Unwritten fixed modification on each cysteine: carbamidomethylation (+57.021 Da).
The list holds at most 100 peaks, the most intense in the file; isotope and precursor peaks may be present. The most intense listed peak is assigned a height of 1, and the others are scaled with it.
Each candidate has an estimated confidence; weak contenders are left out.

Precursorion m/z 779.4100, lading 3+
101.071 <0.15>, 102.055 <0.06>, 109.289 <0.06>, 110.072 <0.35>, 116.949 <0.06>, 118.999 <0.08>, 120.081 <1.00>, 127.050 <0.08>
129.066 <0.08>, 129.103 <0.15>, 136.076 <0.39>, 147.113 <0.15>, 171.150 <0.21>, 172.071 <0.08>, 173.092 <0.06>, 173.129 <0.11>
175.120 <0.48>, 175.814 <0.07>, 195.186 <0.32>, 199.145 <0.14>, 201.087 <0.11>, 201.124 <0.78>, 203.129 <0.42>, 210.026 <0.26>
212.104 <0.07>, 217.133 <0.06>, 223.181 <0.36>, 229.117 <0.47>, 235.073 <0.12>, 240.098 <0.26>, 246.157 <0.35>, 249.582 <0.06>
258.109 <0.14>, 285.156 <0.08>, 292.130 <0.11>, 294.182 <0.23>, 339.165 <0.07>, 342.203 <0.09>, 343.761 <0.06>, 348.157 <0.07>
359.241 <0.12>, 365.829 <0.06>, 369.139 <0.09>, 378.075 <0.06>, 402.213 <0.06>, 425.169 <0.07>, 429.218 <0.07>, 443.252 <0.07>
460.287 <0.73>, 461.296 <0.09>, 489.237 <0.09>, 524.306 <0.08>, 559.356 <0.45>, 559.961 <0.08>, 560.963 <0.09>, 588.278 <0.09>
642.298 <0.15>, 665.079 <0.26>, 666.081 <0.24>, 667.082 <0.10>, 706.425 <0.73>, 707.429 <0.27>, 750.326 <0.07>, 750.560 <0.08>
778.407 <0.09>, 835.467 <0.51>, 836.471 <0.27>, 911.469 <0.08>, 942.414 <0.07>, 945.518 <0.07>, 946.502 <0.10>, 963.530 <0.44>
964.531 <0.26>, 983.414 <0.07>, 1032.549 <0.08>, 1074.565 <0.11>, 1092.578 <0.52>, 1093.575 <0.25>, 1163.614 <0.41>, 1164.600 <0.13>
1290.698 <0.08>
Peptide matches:
- DILM[Oxidation]SLTVGNLAEQEFVTIAR [99%]
Mods: oxidation on M4
Calculated monoisotopic mass: 2335.2093 Da
Error: -0.5 ppm
Explained intensity: 60%
Backbone bonds with an ion: 14 of 20
Protein: EF-hand domain-containing family member C2 (EFHC2, Q5JST6)
Position in protein: 585-605
Assigned peaks:
y1 +R	175.120
y2 +A	246.157
y3 +I	359.241
y4 +T	460.287
y5 +V	559.356
y6 +F	706.425
y7 +E	835.467
y8 +Q	963.530
y9 +E	1092.578
y10 +A	1163.614
b2 +DI	229.117
b3 +L	342.203
b4 +M[Oxidation]	489.237
b9	946.502
y8-H2O	945.518
y9-H2O	1074.565
a2	201.124
int. GN	172.071
int. AE-CO	173.092
int. AE	201.087
int. M[Oxidation]S	235.073
int. EQ-H2O	240.098
int. EQ	258.109
int. GNL	285.156
int. LM[Oxidation]S	348.157
imm Q	101.071
imm E	102.055
imm F	120.081
y6+i	707.429
y7+i	836.471
y8+i	964.531
y9+i	1093.575

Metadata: Organism(s): Homo sapiens. The protease used was trypsin. Fragmented by HCD.